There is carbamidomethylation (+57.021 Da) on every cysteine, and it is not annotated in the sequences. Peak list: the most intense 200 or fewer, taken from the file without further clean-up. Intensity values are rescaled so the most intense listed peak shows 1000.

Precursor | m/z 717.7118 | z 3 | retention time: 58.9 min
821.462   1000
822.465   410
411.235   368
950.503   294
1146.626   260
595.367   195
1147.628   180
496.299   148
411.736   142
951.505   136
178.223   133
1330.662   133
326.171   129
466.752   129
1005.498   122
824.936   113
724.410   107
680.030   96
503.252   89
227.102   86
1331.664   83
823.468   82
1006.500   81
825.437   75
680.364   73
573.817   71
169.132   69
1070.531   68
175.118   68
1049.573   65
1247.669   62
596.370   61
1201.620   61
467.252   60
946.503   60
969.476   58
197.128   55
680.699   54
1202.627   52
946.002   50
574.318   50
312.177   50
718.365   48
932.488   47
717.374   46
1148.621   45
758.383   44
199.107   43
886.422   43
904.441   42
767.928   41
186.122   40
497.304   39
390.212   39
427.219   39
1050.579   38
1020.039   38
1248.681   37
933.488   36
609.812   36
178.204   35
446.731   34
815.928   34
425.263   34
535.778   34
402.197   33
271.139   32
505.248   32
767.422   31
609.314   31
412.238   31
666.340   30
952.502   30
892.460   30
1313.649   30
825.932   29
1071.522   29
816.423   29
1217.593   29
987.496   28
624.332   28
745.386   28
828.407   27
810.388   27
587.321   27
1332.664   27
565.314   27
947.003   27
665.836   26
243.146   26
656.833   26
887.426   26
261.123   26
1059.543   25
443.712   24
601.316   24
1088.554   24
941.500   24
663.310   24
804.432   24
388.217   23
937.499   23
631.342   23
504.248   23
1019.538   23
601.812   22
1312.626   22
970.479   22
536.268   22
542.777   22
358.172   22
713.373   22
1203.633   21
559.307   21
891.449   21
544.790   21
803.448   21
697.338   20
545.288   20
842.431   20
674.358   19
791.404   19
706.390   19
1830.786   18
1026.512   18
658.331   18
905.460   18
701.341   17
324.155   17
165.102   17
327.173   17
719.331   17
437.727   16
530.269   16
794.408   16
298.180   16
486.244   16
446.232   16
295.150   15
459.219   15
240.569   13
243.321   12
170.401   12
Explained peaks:
internal PV-CO 169.132
y_1 175.118
internal GK 186.122
internal PV 197.128
internal TP 199.107
internal EP 227.102
b_2 261.123
y_2-NH3 295.150
y_2 312.177
internal PVE 326.171
internal PVE M+1 327.173
internal K[+114.0429]D 358.172
internal TGKT 388.217
internal FK[+114.0429] 390.212
internal DTGK 402.197
y_7++ 411.235
y_7++ M+1 411.736
y_7++ M+2 412.238
y_3 425.263
internal TPVE 427.219
internal K[+114.0429]DT 459.219
y_8-H2O++ 466.752
y_8-H2O++ M+1 467.252
y_4 496.299
y_4 M+1 497.304
b_9-H2O++ 542.777
y_10++ 573.817
y_10++ M+1 574.318
y_5 595.367
y_5 M+1 596.370
b_10++ 601.316
b_11-H2O++ 656.833
b_11++ 665.836
b_11++ M+1 666.340
y_17+++ 680.030
y_17+++ M+1 680.364
y_17+++ M+2 680.699
b_5 719.331
y_6 724.410
y_14++ 767.422
y_14++ M+1 767.928
y_7-H2O 803.448
y_7-NH3 804.432
y_15-H2O++ 815.928
y_15-H2O++ M+1 816.423
y_7 821.462
y_7 M+1 822.465
y_7 M+2 823.468
y_15++ 824.936
y_15++ M+1 825.437
y_15++ M+2 825.932
y_8-H2O 932.488
y_8-H2O M+1 933.488
y_16-NH3++ 937.499
y_16++ 946.002
y_16++ M+1 946.503
y_16++ M+2 947.003
y_8 950.503
y_8 M+1 951.505
y_8 M+2 952.502
b_8-H2O 987.496
b_8 1005.498
b_8 M+1 1006.500
y_17++ 1019.538
y_17++ M+1 1020.039
y_9 1049.573
y_9 M+1 1050.579
y_10 1146.626
y_10 M+1 1147.628
y_10 M+2 1148.621
b_10 1201.620
b_10 M+1 1202.627
b_10 M+2 1203.633
y_11 1247.669
y_11 M+1 1248.681
b_11 1330.662
b_11 M+1 1331.664
b_11 M+2 1332.664
Proposed peptide: [+42.0106]-AFK[+114.0429]DTGKTPVEPEVAIHR
Confidence: 98%
Runners-up: none in contention
Mods: acetylation on the N-terminus and a diglycine remnant of ubiquitin on K3; Precursor mass error: +0.7 ppm; Explained intensity: 78%; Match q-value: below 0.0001; Protein match: Small ribosomal subunit protein uS10 (RPS20, P60866); Position in protein: 2-19; Taxon: Homo sapiens

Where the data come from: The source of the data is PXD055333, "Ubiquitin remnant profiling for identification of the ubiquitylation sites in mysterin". Sampled organism(s): Homo sapiens. Protease used: trypsin. Mass spectrometer: Orbitrap Fusion Lumos. Fragmentation method: HCD.